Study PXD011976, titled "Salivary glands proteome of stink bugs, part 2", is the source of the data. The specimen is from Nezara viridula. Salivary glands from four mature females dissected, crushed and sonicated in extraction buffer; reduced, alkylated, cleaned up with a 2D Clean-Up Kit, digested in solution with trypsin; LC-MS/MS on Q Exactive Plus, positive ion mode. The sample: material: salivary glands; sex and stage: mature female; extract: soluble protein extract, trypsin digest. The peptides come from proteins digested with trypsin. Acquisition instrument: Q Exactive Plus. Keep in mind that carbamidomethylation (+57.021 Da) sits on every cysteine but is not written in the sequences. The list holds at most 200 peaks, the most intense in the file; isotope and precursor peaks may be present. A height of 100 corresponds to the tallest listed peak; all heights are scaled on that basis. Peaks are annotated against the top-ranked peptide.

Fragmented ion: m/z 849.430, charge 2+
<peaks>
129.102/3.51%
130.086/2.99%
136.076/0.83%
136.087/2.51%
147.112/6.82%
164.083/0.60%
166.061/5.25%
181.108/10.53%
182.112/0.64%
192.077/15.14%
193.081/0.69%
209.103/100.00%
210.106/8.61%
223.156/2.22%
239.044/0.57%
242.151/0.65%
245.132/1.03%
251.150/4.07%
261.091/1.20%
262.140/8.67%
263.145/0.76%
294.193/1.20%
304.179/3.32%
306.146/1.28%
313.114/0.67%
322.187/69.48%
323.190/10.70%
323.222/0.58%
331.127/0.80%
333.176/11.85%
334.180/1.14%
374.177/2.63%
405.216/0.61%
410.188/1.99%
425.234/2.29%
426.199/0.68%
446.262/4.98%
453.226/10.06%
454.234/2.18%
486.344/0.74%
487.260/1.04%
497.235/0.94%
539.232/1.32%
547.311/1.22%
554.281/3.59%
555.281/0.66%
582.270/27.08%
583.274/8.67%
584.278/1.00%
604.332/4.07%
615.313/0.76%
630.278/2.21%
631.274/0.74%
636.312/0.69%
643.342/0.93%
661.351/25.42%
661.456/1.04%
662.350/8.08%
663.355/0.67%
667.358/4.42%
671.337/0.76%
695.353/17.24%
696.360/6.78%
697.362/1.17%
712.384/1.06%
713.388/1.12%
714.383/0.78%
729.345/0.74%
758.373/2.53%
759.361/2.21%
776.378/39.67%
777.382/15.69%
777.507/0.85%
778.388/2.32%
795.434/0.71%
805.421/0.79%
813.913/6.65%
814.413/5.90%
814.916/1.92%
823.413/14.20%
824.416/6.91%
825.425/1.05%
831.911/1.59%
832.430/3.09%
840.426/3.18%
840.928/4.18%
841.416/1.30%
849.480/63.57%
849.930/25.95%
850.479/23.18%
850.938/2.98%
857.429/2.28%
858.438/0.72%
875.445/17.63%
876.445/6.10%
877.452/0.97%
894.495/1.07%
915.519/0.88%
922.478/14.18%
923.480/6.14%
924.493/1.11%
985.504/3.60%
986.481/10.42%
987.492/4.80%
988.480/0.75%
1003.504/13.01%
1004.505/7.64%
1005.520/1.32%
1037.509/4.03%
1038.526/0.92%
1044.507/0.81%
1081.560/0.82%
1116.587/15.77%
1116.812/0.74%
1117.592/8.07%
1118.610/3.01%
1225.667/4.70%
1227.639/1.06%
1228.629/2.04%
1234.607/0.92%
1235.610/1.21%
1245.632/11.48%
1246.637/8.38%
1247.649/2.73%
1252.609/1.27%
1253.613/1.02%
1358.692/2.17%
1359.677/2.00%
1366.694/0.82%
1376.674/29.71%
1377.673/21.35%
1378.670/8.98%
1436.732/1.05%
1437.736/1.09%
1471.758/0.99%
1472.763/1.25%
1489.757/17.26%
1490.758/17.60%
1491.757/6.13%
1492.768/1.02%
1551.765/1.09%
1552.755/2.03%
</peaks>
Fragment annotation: 147.112 (y1), 262.140 (y2), 333.176 (y3), 446.262 (y4), 547.311 (y5), 604.332 (y6), 661.351 (y7), 776.378 (y8), 875.445 (y9), 1003.504 (y10), 1116.587 (y11), 1245.632 (y12), 1376.674 (y13), 1489.757 (y14), 813.913 (y15 2+), 209.103 (b2), 322.187 (b3), 453.226 (b4), 582.270 (b5), 695.353 (b6), 823.413 (b7), 922.478 (b8), 1037.509 (b9), 1252.609 (b12), 1436.732 (b14), 129.102 (y1-H2O), 130.086 (y1-NH3), 643.342 (y7-H2O), 758.373 (y8-H2O), 857.429 (y9-H2O), 985.504 (y10-H2O), 986.481 (y10-NH3), 1471.758 (y14-H2O), 304.179 (b3-H2O), 181.108 (a2), 294.193 (a3), 425.234 (a4), 667.358 (a6), 840.426 (p-H2O 2+), 223.156 (int. HI-CO), 242.151 (int. IQ), 245.132 (int. IM), 251.150 (int. HI), 261.091 (int. ME), 331.127 (int. N(+0.98)GGT), 374.177 (int. IME), 487.260 (int. IMEI), 182.112 (a2 isotope), 210.106 (b2 isotope), 263.145 (y2 isotope), 323.190 (b3 isotope), 334.180 (y3 isotope), 454.234 (b4 isotope), 583.274 (b5 isotope), 584.278 (b5 2nd isotope), 662.350 (y7 isotope), 663.355 (y7 2nd isotope), 696.360 (b6 isotope), 697.362 (b6 2nd isotope), 777.382 (y8 isotope), 778.388 (y8 2nd isotope), 814.413 (y15 2+ isotope), 814.916 (y15 2+ 2nd isotope), 824.416 (b7 isotope), 825.425 (b7 2nd isotope), 840.928 (p-H2O 2+ isotope), 858.438 (y9-H2O isotope), 876.445 (y9 isotope), 877.452 (y9 2nd isotope), 923.480 (b8 isotope), 987.492 (y10-NH3 isotope), 1004.505 (y10 isotope), 1117.592 (y11 isotope), 1246.637 (y12 isotope), 1247.649 (y12 2nd isotope), 1253.613 (b12 isotope), 1377.673 (y13 isotope), 1378.670 (y13 2nd isotope), 1437.736 (b14 isotope), 1472.763 (y14-H2O isotope), 1490.758 (y14 isotope), 1491.757 (y14 2nd isotope), 1492.768 (y14 3rd isotope)
Interpretation: AHIMEIQVN(+0.98)GGTIADK 0.99
Modifications: deamidation on N9 | Formula: C72H120N20O25S | Explained intensity: 78% | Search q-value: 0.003 | Neutral mass: 1696.845 Da